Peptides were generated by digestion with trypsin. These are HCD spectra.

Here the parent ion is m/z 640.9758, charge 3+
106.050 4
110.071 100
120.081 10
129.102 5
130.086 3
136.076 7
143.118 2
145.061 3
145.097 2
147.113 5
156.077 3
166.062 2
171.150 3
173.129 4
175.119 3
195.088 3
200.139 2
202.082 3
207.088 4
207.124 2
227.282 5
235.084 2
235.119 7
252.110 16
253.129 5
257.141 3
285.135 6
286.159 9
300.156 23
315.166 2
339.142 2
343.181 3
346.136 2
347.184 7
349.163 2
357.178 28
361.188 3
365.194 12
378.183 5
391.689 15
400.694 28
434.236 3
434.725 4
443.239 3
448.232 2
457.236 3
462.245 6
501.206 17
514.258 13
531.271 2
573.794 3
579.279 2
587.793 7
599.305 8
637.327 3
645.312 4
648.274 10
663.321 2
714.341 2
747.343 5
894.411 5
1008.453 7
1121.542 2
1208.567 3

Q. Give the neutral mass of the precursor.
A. Applying (m/z − 1.00728) × 3 yields 1919.906 Da.

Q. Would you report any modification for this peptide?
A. No modification to report.

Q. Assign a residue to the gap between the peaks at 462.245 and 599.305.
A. Gap of 137.060 observed, consistent with residue mass 137.059 for histidine (H).

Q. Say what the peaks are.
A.
  106.050 y1
  501.206 y6
  648.274 y7
  747.343 y8
  894.411 y9
  1008.453 y10
  1121.542 y11
  1208.567 y12
  252.110 b2
  365.194 b3
  462.245 b4
  599.305 b5
  300.156 b5++
  357.178 b6++
  400.694 b7++
  457.236 b8++
  514.258 b9++
  587.793 b10++
  637.327 b11++
  145.061 y2-H2O
  346.136 y5-H2O
  235.084 b2-NH3
  347.184 b3-H2O
  391.689 b7-H2O++
  448.232 b8-H2O++
  579.279 b10-NH3++
  195.088 int. HG
  202.082 int. NS
  207.124 int. PH-CO
  235.119 int. PH
  257.141 int. FH-CO
  285.135 int. FH
  315.166 int. NSL
  339.142 int. HNS
  349.163 int. PHN
  361.188 int. NFV
  531.271 int. FVFH
  663.321 int. PHNSLN
  110.071 imm. H
  120.081 imm. F

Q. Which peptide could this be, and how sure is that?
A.
1. HNLPHNSLNFVFHGGSGS | 99%

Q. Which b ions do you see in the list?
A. b2, b3, b4, b5, b6, b7, b8, b9, b10 and b11.

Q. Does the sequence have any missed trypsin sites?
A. No.

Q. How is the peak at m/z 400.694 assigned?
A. What appears at m/z 400.694 is b7++, namely the first 7 residues (HNLPHNS), charge 2+.